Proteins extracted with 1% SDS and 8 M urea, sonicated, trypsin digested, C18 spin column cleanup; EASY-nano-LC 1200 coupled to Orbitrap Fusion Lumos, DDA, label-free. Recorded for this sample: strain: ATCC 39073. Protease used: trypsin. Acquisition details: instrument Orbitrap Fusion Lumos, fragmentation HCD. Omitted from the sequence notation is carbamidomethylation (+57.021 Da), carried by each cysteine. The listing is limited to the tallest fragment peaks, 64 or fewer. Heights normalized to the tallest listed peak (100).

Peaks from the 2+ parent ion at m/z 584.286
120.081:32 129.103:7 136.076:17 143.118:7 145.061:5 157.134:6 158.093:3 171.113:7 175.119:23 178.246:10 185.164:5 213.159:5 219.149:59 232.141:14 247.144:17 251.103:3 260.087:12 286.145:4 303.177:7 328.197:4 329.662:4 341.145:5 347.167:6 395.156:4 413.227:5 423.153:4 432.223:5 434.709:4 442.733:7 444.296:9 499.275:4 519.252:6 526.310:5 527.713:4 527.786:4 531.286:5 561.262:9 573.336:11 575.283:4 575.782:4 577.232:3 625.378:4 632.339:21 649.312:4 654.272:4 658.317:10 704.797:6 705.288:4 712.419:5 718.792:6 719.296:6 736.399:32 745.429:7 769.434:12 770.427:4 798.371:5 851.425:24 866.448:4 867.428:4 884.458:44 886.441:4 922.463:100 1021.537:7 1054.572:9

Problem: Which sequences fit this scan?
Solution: SGDYITAIDGR - 0.99

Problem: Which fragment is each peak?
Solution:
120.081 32 n/a
129.103 7 n/a
136.076 17 imm Y
143.118 7 n/a
145.061 5 b2
157.134 6 n/a
158.093 3 y1-17
171.113 7 n/a
175.119 23 y1
178.246 10 n/a
185.164 5 n/a
213.159 5 n/a
219.149 59 n/a
232.141 14 y2
247.144 17 n/a
251.103 3 n/a
260.087 12 b3
286.145 4 n/a
303.177 7 n/a
328.197 4 n/a
329.662 4 n/a
341.145 5 n/a
347.167 6 y3
395.156 4 a4
413.227 5 n/a
423.153 4 b4
432.223 5 n/a
434.709 4 n/a
442.733 7 n/a
444.296 9 n/a
499.275 4 n/a
519.252 6 n/a
526.310 5 n/a
527.713 4 n/a
527.786 4 n/a
531.286 5 y5
561.262 9 n/a
573.336 11 n/a
575.283 4 parent-18^2
575.782 4 parent-17^2
577.232 3 n/a
625.378 4 n/a
632.339 21 y6
649.312 4 n/a
654.272 4 n/a
658.317 10 n/a
704.797 6 n/a
705.288 4 n/a
712.419 5 n/a
718.792 6 n/a
719.296 6 n/a
736.399 32 n/a
745.429 7 y7
769.434 12 n/a
770.427 4 n/a
798.371 5 n/a
851.425 24 n/a
866.448 4 n/a
867.428 4 n/a
884.458 44 n/a
886.441 4 n/a
922.463 100 n/a
1021.537 7 n/a
1054.572 9 n/a

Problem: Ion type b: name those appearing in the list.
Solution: b2, b3 and b4.